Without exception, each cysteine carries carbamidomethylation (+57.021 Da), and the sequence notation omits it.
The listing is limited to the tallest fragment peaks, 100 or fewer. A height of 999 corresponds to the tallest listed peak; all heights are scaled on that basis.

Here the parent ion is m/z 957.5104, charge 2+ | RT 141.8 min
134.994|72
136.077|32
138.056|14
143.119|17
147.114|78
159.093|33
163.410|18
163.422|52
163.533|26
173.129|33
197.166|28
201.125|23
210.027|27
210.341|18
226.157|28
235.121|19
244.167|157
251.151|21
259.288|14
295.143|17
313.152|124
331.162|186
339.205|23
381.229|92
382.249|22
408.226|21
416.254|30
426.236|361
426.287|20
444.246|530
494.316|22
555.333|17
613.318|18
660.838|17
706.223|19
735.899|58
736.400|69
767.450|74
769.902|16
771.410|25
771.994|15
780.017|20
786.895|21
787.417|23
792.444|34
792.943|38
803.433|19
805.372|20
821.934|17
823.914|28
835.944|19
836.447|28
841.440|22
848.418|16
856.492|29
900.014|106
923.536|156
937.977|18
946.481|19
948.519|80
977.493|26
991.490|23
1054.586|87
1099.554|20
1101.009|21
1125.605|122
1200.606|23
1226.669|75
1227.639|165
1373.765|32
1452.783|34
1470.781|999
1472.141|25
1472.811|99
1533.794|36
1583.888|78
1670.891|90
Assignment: DSKLPFTAMGVSSVIHPK
Confidence: near certain
Mods: none; Share of listed intensity explained: 76%; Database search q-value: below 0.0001; Species: Mus musculus; Precursor neutral mass: 1913.006 Da
Annotated peaks: 147.11 y1; 244.17 y2; 381.23 y3; 494.32 y4; 767.45 y7; 923.54 y9; 1054.59 y10; 1125.61 y11; 1226.67 y12; 1373.77 y13; 1470.78 y14; 735.90 y14 2+; 1583.89 y15; 792.44 y15 2+; 856.49 y16 2+; 900.01 y17 2+; 331.16 b3; 444.25 b4; 991.49 b9; 1533.79 b15; 1670.89 b16; 835.94 b16 2+; 226.16 y2-H2O; 1452.78 y14-H2O; 313.15 b3-H2O; 426.24 b4-H2O; 771.41 b7-H2O; 416.25 a4; 948.52 p-H2O 2+; 235.12 internal-HP; 251.15 internal-IH; 736.40 y14 2+ isotope; 792.94 y15 2+ isotope; 836.45 b16 2+ isotope

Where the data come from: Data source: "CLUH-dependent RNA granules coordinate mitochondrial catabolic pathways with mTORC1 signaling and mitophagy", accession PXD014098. Sample species: Mus musculus. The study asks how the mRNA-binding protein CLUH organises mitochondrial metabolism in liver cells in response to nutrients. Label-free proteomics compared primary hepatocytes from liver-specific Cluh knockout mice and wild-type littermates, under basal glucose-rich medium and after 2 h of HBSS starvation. Sample details: material: primary hepatocytes; genotype: liver-specific Cluh knockout. The enzyme used for digestion was trypsin. Spectra were recorded on Q Exactive using HCD fragmentation.